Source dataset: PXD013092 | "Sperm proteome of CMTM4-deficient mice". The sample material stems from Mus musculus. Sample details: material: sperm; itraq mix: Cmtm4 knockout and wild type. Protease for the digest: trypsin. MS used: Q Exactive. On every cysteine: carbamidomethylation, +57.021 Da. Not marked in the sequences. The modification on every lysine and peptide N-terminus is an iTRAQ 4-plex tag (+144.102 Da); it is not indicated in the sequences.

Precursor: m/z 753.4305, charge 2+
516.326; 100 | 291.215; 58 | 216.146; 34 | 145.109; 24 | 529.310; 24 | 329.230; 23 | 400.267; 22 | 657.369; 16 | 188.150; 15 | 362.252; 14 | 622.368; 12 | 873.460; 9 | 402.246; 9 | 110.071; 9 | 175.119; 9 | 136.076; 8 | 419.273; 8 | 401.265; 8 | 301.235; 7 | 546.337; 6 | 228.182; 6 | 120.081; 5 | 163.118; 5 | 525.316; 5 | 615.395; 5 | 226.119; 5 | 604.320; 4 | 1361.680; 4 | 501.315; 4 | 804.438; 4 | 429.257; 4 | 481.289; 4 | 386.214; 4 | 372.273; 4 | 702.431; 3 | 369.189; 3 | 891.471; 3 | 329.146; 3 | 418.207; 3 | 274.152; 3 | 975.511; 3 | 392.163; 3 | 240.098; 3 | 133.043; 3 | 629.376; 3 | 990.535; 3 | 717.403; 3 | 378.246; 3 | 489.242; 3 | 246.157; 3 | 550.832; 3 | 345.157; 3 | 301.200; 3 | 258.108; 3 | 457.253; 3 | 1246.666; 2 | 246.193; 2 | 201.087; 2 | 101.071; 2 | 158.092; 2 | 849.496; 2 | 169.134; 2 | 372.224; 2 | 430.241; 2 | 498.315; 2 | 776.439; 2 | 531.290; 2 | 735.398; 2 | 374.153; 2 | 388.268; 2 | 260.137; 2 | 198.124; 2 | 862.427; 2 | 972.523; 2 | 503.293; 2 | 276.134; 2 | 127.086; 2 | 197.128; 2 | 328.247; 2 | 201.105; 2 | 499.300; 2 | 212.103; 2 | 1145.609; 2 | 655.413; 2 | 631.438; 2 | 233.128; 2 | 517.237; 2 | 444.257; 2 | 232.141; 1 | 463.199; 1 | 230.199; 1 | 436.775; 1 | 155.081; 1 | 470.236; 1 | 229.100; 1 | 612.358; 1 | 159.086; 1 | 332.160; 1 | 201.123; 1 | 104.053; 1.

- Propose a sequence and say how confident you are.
  AIAEQFSVPQK [firm]

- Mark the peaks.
  - 516.326: y3+
- 291.215: y1+
- 216.146: b1+
- 145.109: whole tag
- 529.310: b4+
- 329.230: b2+
- 400.267: b3+
- 657.369: b5+
- 188.150: a1+
- 873.460: b7-H2O+
- 402.246: y2-NH3+
- 419.273: y2+
- 401.265: y2-H2O+
- 301.235: a2+
- 120.081: imm F
- 615.395: y4+
- 226.119: PQ internal
- 501.315: a4+
- 804.438: b6+
- 372.273: a3+
- 702.431: y5+
- 891.471: b7+
- 329.146: AEQ internal
- 240.098: EQ-H2O internal
- 629.376: a5+
- 990.535: b8+
- 258.108: EQ internal
- 201.087: AE internal
- 101.071: imm Q
- 849.496: y6+
- 169.134: VP-CO internal
- 498.315: y3-H2O+
- 776.439: a6+
- 198.124: PQ-CO internal
- 972.523: b8-H2O+
- 276.134: QF internal
- 197.128: VP internal
- 499.300: y3-NH3+

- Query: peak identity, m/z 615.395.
  The peak at m/z 615.395 is the ion y4+, which here means the last 4 residues (VPQK), charge 1+.